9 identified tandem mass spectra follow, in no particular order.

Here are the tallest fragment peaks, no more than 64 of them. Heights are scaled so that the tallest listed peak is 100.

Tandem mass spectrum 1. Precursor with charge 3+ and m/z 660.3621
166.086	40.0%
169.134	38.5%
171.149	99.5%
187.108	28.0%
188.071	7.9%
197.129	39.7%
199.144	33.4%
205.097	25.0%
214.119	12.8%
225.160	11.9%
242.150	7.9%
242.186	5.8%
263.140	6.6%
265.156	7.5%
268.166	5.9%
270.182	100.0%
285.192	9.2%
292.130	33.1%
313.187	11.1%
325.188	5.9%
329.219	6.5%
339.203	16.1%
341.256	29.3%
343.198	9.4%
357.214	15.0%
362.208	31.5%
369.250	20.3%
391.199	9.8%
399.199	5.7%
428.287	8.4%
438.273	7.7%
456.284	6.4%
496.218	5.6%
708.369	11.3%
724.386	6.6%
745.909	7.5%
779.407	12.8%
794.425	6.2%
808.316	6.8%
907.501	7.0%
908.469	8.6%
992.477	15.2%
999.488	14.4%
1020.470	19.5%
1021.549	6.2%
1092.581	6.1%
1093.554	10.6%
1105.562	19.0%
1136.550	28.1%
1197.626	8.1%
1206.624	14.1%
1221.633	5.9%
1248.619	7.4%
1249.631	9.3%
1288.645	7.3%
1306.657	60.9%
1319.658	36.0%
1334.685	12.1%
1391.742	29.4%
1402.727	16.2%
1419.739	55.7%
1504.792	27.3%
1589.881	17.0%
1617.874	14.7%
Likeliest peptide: VVGGVNANKAGTEHLGLPVF - very likely
Molecular formula: C89H143N25O26; Matched intensity: 29%; Cleavages seen: 9 of 19; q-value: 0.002
Peaks accounted for: 166.086 y1+ | 265.156 y2+ | 362.208 y3+ | 199.144 b2+ | 313.187 b4+ | 1197.626 b13+ | 1334.685 b14+ | 724.386 b15++ | 1504.792 b16+ | 1617.874 b17+ | 907.501 b19++ | 171.149 a2+ | 285.192 a4+ | 1589.881 a17+ | 214.119 internal-VGG | 268.166 internal-GLP | 399.199 internal-VNAN

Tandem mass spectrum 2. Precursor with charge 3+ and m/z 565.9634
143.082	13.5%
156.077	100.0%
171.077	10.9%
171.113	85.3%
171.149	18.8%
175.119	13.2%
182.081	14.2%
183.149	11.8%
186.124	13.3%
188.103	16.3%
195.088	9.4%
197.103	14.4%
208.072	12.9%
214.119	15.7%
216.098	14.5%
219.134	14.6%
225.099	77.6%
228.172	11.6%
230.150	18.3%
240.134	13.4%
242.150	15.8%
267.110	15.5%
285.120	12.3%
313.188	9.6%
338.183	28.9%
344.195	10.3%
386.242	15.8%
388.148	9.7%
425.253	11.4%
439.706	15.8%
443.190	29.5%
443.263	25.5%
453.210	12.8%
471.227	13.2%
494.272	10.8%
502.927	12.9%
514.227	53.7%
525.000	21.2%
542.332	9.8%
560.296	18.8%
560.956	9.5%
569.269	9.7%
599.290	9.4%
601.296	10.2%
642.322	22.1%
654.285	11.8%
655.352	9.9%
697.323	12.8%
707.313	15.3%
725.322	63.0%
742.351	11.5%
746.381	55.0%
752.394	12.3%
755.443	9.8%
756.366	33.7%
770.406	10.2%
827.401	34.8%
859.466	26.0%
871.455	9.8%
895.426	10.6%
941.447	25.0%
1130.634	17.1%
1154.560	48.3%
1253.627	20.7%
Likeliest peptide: NTKVVGGVNANKAGTEH - near certain
Molecular formula: C70H118N24O25; Matched intensity: 42%; Cleavages seen: 12 of 16; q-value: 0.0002
Peaks accounted for: 156.077 y1+ | 285.120 y2+ | 443.190 y4+ | 514.227 y5+ | 642.322 y6+ | 756.366 y7+ | 827.401 y8+ | 941.447 y9+ | 471.227 y9++ | 1154.560 y12+ | 1253.627 y13+ | 494.272 y15+++ | 216.098 b2+ | 344.195 b3+ | 443.263 b4+ | 542.332 b5+ | 755.443 b8+ | 267.110 y2-H2O+ | 569.269 y12-NH3++ | 425.253 b4-H2O+ | 188.103 a2+ | 560.296 prec-NH3+++ | 214.119 internal-VGG | 313.188 internal-VVGG

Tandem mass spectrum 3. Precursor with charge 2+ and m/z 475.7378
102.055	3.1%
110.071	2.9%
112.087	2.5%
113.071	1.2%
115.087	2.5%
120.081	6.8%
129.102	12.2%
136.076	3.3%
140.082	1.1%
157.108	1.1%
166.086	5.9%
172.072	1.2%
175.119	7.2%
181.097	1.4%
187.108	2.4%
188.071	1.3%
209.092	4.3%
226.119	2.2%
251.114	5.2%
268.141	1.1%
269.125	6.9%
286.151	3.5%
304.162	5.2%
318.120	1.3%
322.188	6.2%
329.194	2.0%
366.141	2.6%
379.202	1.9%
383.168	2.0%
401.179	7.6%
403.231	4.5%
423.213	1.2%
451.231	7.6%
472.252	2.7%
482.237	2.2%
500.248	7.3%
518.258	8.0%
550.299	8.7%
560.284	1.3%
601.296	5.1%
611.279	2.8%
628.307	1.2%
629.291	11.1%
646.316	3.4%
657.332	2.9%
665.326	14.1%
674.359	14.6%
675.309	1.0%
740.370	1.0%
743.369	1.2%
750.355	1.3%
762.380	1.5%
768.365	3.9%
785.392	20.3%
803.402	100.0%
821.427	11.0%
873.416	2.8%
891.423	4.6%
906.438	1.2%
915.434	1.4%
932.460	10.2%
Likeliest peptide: ERDVERF - near certain
Molecular formula: C40H63N13O14; Matched intensity: 39%; Cleavages seen: 6 of 6; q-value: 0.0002
Peaks accounted for: 166.086 y1+ | 322.188 y2+ | 451.231 y3+ | 550.299 y4+ | 665.326 y5+ | 821.427 y6+ | 286.151 b2+ | 401.179 b3+ | 500.248 b4+ | 629.291 b5+ | 785.392 b6+ | 268.141 b2-H2O+ | 269.125 b2-NH3+ | 383.168 b3-H2O+ | 482.237 b4-H2O+ | 611.279 b5-H2O+ | 768.365 b6-NH3+ | 102.055 a1+ | 472.252 a4+ | 601.296 a5+ | 112.087 imm(R-NH3) | 120.081 imm(F)

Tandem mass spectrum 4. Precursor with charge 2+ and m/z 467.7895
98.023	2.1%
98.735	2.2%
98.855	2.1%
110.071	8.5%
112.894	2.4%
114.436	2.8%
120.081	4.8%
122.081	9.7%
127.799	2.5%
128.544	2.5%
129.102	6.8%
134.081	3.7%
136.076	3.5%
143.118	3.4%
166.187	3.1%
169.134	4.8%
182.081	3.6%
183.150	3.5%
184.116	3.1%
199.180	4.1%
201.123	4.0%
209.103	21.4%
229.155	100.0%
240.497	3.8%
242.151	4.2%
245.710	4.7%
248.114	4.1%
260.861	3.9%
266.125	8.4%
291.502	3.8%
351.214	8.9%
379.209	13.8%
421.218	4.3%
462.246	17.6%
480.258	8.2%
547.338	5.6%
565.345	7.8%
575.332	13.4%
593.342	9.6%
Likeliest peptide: HAGITIIPL - near certain
Molecular formula: C44H75N11O11; Matched intensity: 69%; Cleavages seen: 6 of 8; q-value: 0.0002
Peaks accounted for: 229.155 y2+ | 209.103 b2+ | 266.125 b3+ | 379.209 b4+ | 480.258 b5+ | 593.342 b6+ | 248.114 b3-H2O+ | 462.246 b5-H2O+ | 575.332 b6-H2O+ | 351.214 a4+ | 565.345 a6+ | 242.151 internal-AGI | 110.071 imm(H)

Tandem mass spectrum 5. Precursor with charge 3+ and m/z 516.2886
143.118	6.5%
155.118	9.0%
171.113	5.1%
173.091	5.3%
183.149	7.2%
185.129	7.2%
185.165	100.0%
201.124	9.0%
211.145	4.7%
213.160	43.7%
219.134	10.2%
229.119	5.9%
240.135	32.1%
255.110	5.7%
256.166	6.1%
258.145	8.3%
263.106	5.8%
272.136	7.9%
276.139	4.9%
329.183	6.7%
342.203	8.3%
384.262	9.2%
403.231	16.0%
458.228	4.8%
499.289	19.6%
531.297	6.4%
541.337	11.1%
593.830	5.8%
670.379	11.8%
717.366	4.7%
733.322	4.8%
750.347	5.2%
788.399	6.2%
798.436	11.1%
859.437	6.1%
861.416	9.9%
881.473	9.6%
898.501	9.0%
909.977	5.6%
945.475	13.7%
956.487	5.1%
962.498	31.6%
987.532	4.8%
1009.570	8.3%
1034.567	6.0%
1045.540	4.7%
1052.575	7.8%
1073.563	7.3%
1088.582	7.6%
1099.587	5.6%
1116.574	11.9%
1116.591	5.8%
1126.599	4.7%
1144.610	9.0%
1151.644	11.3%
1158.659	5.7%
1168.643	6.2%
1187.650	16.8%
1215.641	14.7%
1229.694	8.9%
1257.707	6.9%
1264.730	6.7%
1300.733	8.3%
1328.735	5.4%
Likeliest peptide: LVEKAEQM(+15.99)KIAAVT - near certain
Molecular formula: C67H119N17O22S; Matched intensity: 47%; Cleavages seen: 9 of 13; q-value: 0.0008
Peaks accounted for: 219.134 y2+ | 213.160 b2+ | 342.203 b3+ | 541.337 b5+ | 670.379 b6+ | 798.436 b7+ | 945.475 b8+ | 1073.563 b9+ | 593.830 b10++ | 1328.735 b12+ | 201.124 y2-H2O+ | 1187.650 y11-H2O+ | 881.473 b8-CH4SO+ | 1009.570 b9-CH4SO+ | 1168.643 b10-H2O+ | 1264.730 b12-CH4SO+ | 185.165 a2+ | 1300.733 a12+ | 256.166 internal-IAA | 329.183 internal-EKA | 384.262 internal-KIAA | 458.228 internal-EKAE

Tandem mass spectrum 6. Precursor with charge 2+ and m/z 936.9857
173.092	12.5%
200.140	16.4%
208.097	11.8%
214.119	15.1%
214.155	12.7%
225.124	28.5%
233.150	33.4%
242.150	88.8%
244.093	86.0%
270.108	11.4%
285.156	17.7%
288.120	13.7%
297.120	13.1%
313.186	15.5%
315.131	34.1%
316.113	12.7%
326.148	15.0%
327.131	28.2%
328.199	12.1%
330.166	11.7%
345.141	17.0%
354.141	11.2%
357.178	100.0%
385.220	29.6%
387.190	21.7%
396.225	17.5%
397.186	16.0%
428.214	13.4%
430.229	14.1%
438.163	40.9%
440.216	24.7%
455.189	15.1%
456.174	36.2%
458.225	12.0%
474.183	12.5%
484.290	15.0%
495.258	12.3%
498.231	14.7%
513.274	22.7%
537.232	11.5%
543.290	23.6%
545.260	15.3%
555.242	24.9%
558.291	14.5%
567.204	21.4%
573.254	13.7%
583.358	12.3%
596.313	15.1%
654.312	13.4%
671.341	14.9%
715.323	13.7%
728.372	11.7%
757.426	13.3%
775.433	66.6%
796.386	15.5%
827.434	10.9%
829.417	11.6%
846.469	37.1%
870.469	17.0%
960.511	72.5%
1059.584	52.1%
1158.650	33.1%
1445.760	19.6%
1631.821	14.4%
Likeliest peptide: IQDAGTEVVNAKAGAGSATL - very likely
Molecular formula: C78H133N23O30; Matched intensity: 64%; Cleavages seen: 9 of 19; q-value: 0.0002
Peaks accounted for: 233.150 y2+ | 775.433 y9+ | 846.469 y10+ | 960.511 y11+ | 1059.584 y12+ | 1158.650 y13+ | 1445.760 y16+ | 1631.821 y18+ | 242.150 b2+ | 357.178 b3+ | 428.214 b4+ | 715.323 b7+ | 430.229 y5-H2O+ | 558.291 y7-H2O+ | 757.426 y9-H2O+ | 225.124 b2-NH3+ | 796.386 b8-H2O+ | 214.155 a2+ | 173.092 internal-AT | 200.140 internal-AK | 214.119 internal-VN | 244.093 internal-QD | 270.108 internal-GTE-H2O | 285.156 internal-VNA | 288.120 internal-GTE | 313.186 internal-VVN | 315.131 internal-QDA | 328.199 internal-AKAG | 330.166 internal-TEV | 345.141 internal-DAGT | 385.220 internal-NAKA | 387.190 internal-GTEV

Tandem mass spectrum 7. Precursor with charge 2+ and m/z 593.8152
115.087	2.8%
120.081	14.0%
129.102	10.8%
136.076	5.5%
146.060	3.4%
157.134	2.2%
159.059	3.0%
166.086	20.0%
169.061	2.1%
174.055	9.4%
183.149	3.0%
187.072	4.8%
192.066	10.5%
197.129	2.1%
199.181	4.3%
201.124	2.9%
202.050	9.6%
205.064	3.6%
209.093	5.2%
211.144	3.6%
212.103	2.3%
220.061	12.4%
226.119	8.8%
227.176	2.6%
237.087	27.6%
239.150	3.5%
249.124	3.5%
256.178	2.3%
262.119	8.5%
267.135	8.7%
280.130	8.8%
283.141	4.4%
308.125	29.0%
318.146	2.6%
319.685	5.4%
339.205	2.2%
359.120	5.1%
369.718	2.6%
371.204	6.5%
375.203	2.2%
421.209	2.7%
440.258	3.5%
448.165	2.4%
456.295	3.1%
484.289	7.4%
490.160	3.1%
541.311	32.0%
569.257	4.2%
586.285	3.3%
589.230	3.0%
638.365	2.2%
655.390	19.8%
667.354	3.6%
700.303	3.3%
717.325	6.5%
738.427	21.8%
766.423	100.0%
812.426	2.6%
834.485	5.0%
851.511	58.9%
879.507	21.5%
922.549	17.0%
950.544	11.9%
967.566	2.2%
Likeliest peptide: VRDLGPQIAW(+31.99) - very likely
Molecular formula: C53H83N15O16; Matched intensity: 61%; Cleavages seen: 8 of 9; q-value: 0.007
Peaks accounted for: 237.087 y1+ | 308.125 y2+ | 421.209 y3+ | 256.178 b2+ | 371.204 b3+ | 484.289 b4+ | 541.311 b5+ | 638.365 b6+ | 319.685 b6++ | 766.423 b7+ | 879.507 b8+ | 440.258 b8++ | 950.544 b9+ | 239.150 b2-NH3+ | 375.203 b7-NH3++ | 456.295 a4+ | 738.427 a7+ | 851.511 a8+ | 922.549 a9+ | 226.119 internal-PQ | 283.141 internal-GPQ | 339.205 internal-PQI

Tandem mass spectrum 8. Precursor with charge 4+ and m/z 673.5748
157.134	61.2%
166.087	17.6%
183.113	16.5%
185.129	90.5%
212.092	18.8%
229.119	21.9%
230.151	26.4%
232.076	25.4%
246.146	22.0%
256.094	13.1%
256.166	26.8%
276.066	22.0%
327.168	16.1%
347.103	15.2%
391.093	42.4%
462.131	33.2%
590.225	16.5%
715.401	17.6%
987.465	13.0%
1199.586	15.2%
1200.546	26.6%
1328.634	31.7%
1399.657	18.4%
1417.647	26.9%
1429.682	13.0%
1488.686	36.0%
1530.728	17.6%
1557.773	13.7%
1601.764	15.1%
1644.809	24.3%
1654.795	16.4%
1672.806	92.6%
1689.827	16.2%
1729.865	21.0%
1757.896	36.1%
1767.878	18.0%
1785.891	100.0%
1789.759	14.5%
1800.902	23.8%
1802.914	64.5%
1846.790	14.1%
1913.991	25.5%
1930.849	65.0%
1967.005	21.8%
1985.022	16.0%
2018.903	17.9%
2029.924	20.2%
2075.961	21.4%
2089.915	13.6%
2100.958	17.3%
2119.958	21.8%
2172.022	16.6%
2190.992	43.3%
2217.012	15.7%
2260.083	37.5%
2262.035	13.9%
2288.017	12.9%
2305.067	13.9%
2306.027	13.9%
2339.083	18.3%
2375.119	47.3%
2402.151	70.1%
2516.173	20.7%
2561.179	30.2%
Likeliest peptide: IAATTKELEEERDDALKAC(+57.02)DDANI - very likely
Molecular formula: C110H183N31O45S; Matched intensity: 48%; Cleavages seen: 11 of 23; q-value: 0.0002
Peaks accounted for: 246.146 y2+ | 185.129 b2+ | 256.166 b3+ | 715.401 b7+ | 1601.764 b14+ | 1672.806 b15+ | 1785.891 b16+ | 1913.991 b17+ | 1985.022 b18+ | 2260.083 b20+ | 2375.119 b21+ | 229.119 y2-NH3+ | 1846.790 y16-NH3+ | 2217.012 y19-NH3+ | 2561.179 y23-NH3+ | 1654.795 b15-H2O+ | 1767.878 b16-H2O+ | 1967.005 b18-H2O+ | 157.134 a2+ | 1644.809 a15+ | 1757.896 a16+ | 347.103 internal-AC(+57.02)D | 391.093 internal-C(+57.02)DD | 462.131 internal-AC(+57.02)DD

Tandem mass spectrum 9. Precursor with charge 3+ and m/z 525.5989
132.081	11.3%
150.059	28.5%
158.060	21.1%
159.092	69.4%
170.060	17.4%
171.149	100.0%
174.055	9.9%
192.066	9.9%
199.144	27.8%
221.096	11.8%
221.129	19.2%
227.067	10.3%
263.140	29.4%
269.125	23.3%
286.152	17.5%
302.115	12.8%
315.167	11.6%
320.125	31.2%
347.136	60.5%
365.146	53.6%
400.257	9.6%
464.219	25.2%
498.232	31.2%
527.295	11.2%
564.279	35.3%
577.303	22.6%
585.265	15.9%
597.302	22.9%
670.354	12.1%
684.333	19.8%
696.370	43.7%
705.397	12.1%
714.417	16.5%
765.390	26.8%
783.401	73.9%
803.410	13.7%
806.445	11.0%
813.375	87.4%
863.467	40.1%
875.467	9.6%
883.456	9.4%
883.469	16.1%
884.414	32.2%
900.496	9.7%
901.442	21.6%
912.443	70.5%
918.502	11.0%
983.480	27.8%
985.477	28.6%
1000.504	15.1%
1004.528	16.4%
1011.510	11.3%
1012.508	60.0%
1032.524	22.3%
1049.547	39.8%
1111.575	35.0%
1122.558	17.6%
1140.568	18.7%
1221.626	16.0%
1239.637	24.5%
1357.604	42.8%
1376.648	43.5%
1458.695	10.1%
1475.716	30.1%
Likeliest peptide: VVERPDSIDAKQW(+31.99) - very likely
Molecular formula: C68H107N19O24; Matched intensity: 36%; Cleavages seen: 6 of 12; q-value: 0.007
Peaks accounted for: 365.146 y2+ | 564.279 y4+ | 1376.648 y11+ | 1475.716 y12+ | 199.144 b2+ | 696.370 b6+ | 783.401 b7+ | 1011.510 b9+ | 347.136 y2-H2O+ | 1458.695 y12-NH3+ | 765.390 b7-H2O+ | 171.149 a2+ | 315.167 internal-DAK | 498.232 internal-ERPD | 159.092 imm(W)

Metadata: The origin of the sample is Caenorhabditis elegans. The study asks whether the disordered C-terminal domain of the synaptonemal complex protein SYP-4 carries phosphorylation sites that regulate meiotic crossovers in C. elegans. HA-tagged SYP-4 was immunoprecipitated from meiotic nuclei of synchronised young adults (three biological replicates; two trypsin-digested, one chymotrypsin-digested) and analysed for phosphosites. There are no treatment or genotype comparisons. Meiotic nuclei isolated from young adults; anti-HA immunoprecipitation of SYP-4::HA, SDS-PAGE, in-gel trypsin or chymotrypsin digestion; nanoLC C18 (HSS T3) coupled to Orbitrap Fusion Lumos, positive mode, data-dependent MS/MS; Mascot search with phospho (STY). The digesting enzyme was chymotrypsin.